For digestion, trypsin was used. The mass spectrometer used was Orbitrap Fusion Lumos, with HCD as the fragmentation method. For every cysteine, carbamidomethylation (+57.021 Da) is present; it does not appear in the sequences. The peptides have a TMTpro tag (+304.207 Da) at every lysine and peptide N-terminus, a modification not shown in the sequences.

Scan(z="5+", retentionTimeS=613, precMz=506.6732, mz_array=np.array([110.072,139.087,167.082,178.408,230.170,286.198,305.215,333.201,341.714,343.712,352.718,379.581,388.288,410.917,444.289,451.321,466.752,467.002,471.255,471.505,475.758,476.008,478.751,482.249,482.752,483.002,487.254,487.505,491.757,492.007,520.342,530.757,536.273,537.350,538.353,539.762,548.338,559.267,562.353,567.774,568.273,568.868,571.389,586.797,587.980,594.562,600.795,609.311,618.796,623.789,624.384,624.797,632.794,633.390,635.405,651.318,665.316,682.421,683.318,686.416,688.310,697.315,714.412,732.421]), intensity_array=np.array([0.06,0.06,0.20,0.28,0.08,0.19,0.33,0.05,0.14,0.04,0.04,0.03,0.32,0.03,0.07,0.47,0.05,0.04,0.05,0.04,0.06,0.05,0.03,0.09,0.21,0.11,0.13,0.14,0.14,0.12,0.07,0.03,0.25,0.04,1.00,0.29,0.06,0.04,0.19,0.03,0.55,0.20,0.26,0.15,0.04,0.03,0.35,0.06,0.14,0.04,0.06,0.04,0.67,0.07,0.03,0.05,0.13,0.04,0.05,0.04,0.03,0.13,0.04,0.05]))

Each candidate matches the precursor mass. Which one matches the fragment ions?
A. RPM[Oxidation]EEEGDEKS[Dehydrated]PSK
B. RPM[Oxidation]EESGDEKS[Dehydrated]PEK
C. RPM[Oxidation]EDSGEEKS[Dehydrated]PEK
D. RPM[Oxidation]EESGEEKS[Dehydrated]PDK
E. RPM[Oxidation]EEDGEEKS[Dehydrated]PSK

Best fit: E
b and y ions matched to peaks: 11 for A, 2 for B, 1 for C, 5 for D and 13 for E.

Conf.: very likely, 85%
Identified fragments: 139.087 [int. S[Dehydrated]P-CO], 167.082 [int. S[Dehydrated]P], 305.215 [intact tag], 343.712 [y4-H2O^2+], 352.718 [y4^2+], 379.581 [y5^3+], 451.321 [y1], 482.249 [b5^2+], 520.342 [y2-H2O], 530.757 [b6-H2O^2+], 538.353 [y2], 539.762 [b6^2+], 559.267 [b7-H2O^2+], 562.353 [int. EK], 568.273 [b7^2+], 568.868 [y5^2+], 609.311 [b10^3+], 623.789 [b8-H2O^2+], 624.384 [y6-H2O^2+], 632.794 [b8^2+], 633.390 [y6^2+], 635.405 [y3], 686.416 [y4-H2O], 688.310 [b9-H2O^2+], 697.315 [b9^2+]